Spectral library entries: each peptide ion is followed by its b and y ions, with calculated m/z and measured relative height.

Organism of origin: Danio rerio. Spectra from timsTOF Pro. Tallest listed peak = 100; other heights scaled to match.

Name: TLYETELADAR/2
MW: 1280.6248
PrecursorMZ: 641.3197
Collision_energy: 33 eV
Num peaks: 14
215.139 31 b2
246.156 43 y2
361.183 58 y3
378.202 50 b3
432.220 44 y4
507.245 23 b4
545.304 58 y5
608.293 34 b5
674.347 100 y6
775.394 99 y7
850.419 23 b7
904.437 51 y8
921.456 9 b8
1067.500 76 y9

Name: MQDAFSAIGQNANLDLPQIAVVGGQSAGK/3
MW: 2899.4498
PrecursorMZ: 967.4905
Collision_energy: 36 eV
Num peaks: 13
362.203 12 y4
446.170 46 b4
593.239 100 b5
604.305 53 y7
606.341 13 y13++
662.883 29 y14++
703.373 29 y8
751.308 12 b7
864.392 40 b8
869.478 13 y18++
873.479 73 y10
1211.674 13 y13
1234.552 68 b12

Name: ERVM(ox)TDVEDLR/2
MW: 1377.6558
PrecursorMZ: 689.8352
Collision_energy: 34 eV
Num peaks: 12
286.151 18 b2
288.203 73 y2
385.219 84 b3
532.255 71 b4
532.273 94 y4
631.341 43 y5
746.368 100 y6
748.329 22 b6
847.416 45 y7
976.440 41 b8
1091.467 84 b9
1093.519 57 y9

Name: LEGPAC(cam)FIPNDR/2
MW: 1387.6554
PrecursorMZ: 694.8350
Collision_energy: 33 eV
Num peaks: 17
243.134 33 b2
290.146 28 y2
300.155 27 b3
397.208 20 b4
404.189 16 y3
468.245 21 b5
501.242 100 y4
614.326 34 y5
628.276 38 b6
761.394 19 y6
775.344 7 b7
888.428 27 b8
921.425 21 y7
985.481 6 b9
992.462 12 y8
1089.515 6 y9
1146.536 7 y10

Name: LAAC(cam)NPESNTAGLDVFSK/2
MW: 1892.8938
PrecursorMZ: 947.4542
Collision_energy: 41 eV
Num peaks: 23
234.145 21 y2
256.166 29 b3
381.213 44 y3
416.196 92 b4
480.282 41 y4
530.239 100 b5
595.309 75 y5
627.292 11 b6
708.393 28 y6
756.334 21 b7
765.414 36 y7
836.451 41 y8
843.367 8 b8
937.499 8 y9
957.409 41 b9
1051.542 17 y10
1058.457 16 b10
1129.494 30 b11
1138.574 8 y11
1186.516 54 b12
1267.616 8 y12
1364.669 50 y13
1478.712 9 y14

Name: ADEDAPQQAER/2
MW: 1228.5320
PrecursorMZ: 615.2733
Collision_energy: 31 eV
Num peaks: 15
304.162 15 y2
316.114 46 b3
375.199 31 y3
431.141 84 b4
502.178 8 b5
503.257 47 y4
599.231 7 b6
631.316 28 y5
727.289 11 b7
728.369 100 y6
799.406 44 y7
855.348 31 b8
914.433 16 y8
1043.475 24 y9
1158.502 19 y10

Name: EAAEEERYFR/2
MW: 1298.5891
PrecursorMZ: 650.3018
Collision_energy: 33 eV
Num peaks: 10
272.124 31 b3
322.187 10 y2
401.167 13 b4
485.251 52 y3
530.209 39 b5
641.352 45 y4
770.394 46 y5
815.353 49 b7
978.416 100 b8
1125.485 38 b9

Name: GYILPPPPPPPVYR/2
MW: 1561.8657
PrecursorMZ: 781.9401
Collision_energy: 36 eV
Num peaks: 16
221.092 21 b2
334.176 100 b3
338.182 16 y2
437.251 13 y3
447.260 19 b4
534.303 21 y4
544.313 31 b5
631.356 32 y5
641.366 28 b6
728.409 59 y6
738.419 18 b7
825.462 57 y7
835.471 25 b8
922.515 59 y8
1019.567 52 y9
1116.620 61 y10

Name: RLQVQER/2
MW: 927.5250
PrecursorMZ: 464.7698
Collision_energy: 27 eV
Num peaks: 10
270.192 47 b2
304.162 53 y2
398.251 100 b3
432.220 89 y3
497.319 82 b4
531.289 54 y4
625.378 47 b5
659.347 99 y5
754.421 82 b6
772.431 93 y6

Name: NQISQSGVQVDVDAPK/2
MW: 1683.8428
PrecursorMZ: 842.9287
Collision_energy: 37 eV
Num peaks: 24
243.109 100 b2
244.166 47 y2
315.203 13 y3
356.193 80 b3
430.230 25 y4
443.225 36 b4
529.298 14 y5
571.283 13 b5
644.325 38 y6
658.315 30 b6
715.337 5 b7
743.393 20 y7
814.405 40 b8
871.452 29 y8
942.464 23 b9
970.520 23 y9
1027.542 23 y10
1041.532 5 b10
1114.574 16 y11
1156.559 5 b11
1242.632 6 y12
1255.628 16 b12
1329.664 25 y13
1442.749 11 y14

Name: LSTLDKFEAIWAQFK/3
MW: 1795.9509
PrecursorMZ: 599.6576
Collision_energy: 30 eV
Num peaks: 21
294.181 48 y2
422.240 41 y3
493.277 78 y4
503.266 32 b9++
530.282 28 b5
570.298 60 y9++
634.345 11 y10++
658.377 48 b6
679.356 10 y5
691.859 72 y11++
748.401 24 y12++
792.440 47 y6
798.925 100 y13++
805.445 56 b7
842.441 89 y14++
863.477 38 y7
934.488 39 b8
992.520 50 y8
1005.525 46 b9
1118.609 62 b10
1139.588 49 y9